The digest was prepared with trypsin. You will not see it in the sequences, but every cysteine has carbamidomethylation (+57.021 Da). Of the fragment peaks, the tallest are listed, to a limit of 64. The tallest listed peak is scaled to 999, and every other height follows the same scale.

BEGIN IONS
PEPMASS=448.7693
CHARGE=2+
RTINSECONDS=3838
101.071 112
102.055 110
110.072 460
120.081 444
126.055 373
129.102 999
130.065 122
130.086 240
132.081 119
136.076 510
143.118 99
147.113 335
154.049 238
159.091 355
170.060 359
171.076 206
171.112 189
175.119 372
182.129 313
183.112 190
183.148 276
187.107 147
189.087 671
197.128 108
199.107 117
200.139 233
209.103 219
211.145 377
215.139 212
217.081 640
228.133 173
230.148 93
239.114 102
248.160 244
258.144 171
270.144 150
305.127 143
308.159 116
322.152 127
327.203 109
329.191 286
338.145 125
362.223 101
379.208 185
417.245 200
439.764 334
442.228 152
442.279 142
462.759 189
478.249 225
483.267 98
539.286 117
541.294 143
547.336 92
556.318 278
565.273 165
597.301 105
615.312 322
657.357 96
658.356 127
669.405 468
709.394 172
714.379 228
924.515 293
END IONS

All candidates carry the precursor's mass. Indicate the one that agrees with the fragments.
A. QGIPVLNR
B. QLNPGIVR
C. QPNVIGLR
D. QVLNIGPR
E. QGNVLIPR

Answer: D

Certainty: secure
Peak identities: y1 +R 175.119, y3 +GP 329.191, y4 +I 442.279, y5 +N 556.318, y6 +L 669.405, b2 +QV 228.133, y5-NH3 539.286, a1 101.071, a2 200.139, prec-H2O 2+ 439.764
Likely co-fragmented peptide: SEIPTKDVPIVHTETK/4 at m/z 449.25, with y1 147.113, b2 217.081, y2 248.160, y4 478.249, y5 615.312, y6 714.379, y8 924.515